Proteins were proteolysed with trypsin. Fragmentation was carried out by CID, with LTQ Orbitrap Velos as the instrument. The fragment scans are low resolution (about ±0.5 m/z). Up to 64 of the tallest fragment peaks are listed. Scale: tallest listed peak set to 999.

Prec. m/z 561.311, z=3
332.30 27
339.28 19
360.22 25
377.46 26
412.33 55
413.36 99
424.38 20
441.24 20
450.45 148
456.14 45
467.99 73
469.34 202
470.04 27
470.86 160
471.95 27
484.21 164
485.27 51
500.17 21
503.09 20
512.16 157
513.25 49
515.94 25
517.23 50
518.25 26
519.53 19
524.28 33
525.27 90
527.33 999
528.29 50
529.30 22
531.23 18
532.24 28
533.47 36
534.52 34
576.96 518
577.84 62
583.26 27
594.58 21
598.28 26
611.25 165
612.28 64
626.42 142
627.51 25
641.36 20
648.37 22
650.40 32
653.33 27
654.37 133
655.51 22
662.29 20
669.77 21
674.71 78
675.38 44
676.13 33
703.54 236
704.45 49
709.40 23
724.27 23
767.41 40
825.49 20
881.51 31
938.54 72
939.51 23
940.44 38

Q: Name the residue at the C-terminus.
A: K (lysine).

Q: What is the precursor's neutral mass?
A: 1680.911 Da, from (m/z − 1.00728) × 3.

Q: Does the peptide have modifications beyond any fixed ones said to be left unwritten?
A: Yep: a heavy SILAC label on K11 and a heavy SILAC label on K15.

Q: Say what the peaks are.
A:
y4 469.34
y7 825.49
y7++ 413.36
y8 940.44
y8++ 470.86
y9++ 527.33
y10++ 576.96
y11++ 626.42
y12+++ 450.45
y13++ 703.54
b5-H2O 512.16
b6-H2O 611.25
b5-H2O M+1 513.25
b6-H2O M+1 612.28

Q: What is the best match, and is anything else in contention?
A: EFGPVVIDYGK[+8.0142]VQSK[+8.0142]
How sure: confident, 99%

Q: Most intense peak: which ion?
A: That peak, m/z 527.33, is y9++: the last 9 residues (IDYGKVQSK), charge 2+.

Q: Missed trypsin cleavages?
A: There are none.